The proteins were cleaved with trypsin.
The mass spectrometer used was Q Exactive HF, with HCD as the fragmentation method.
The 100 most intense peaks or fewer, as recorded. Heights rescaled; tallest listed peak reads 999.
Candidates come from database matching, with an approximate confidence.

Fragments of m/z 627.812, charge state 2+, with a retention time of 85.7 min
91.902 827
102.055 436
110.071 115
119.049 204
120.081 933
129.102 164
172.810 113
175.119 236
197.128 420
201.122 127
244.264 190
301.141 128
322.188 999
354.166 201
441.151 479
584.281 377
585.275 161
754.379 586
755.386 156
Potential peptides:
1) (pyro)-QLEFGLFDFR - 99%
Explained intensity: 53%; Cleavages seen: 4 of 9; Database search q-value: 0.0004
Fragment assignments:
  102.055 E immonium
  120.081 F immonium
  175.119 y1+
  197.128 a2+
  322.188 y2+
  354.166 b3+
  584.281 y4+